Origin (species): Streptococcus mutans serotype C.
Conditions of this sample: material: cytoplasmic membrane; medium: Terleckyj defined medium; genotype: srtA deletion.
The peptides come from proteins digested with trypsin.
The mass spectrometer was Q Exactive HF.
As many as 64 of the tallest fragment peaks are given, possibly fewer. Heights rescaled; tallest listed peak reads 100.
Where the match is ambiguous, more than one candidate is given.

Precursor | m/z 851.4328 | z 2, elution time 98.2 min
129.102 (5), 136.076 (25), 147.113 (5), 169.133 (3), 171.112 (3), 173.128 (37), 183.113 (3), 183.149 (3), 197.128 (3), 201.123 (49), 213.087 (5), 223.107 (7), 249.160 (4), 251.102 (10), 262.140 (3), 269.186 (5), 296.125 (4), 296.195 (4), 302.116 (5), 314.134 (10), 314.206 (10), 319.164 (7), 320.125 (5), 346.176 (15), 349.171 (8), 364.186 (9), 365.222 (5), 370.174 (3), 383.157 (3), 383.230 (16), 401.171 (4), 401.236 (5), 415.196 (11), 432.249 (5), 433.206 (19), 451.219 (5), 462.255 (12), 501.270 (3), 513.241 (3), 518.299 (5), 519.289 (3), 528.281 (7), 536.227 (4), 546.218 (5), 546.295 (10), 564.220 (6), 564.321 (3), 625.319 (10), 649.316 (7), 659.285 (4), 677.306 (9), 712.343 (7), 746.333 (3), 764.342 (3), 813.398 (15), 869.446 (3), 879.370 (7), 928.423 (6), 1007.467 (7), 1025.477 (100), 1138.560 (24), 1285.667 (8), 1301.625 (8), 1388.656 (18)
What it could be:
1. SLISYLPDTSYLSDK (confident)
Modifications: none | Mass error: +0.1 ppm | Share of listed intensity explained: 73% | Bonds covered: 13 of 14 | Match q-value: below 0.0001 | Source protein: ABC transporter ATP-binding protein (IGS65_002335, A0AAX1K3Q0) | Position in protein: 77-91
Peak assignments: 147.113 y1; 262.140 y2; 349.171 y3; 462.255 y4; 625.319 y5; 712.343 y6; 813.398 y7; 928.423 y8; 1025.477 y9; 513.241 y9^2; 1138.560 y10; 1301.625 y11; 1388.656 y12; 201.123 b2; 314.206 b3; 401.236 b4; 129.102 y1-H2O; 1007.467 y9-H2O; 183.113 b2-H2O; 296.195 b3-H2O; 383.230 b4-H2O; 546.295 b5-H2O; 173.128 a2; 213.087 int PD; 223.107 int SY-CO; 251.102 int SY; 296.125 int PDT-H2O; 314.134 int PDT; 346.176 int ISY-H2O; 364.186 int ISY; 451.219 int SYLS; 136.076 Imm-Y